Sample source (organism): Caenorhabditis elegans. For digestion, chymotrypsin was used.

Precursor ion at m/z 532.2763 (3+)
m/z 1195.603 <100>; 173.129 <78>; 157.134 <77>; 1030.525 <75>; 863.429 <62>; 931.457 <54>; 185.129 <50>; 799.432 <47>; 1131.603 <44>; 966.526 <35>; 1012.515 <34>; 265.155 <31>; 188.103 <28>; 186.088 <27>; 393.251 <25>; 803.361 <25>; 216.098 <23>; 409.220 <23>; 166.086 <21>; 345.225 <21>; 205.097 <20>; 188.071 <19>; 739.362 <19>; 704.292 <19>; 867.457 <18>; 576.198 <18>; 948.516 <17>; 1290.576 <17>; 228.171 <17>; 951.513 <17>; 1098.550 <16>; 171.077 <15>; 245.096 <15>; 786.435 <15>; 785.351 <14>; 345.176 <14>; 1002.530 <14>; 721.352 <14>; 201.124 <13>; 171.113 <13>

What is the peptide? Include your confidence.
{"IANTPM(ox)DTDKVKVF": "99%"}

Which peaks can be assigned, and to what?
1195.603 y10
157.134 a2
185.129 b2
1131.603 y10-CH4SO
265.155 y2
393.251 y3
166.086 y1
704.292 int PM(ox)DTDK
576.198 int PM(ox)DTD
951.513 y8
1098.550 y9
345.176 int TDK

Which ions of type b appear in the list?
b2.

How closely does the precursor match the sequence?
The calculated m/z comes out at 532.2764, for an error of -0.1 ppm.

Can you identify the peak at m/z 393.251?
m/z 393.251 = y3; the last 3 residues (KVF), charge 1+.

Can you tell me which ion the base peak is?
Peak m/z 1195.603 -> y10: the last 10 residues (PMDTDKVKVF), charge 1+.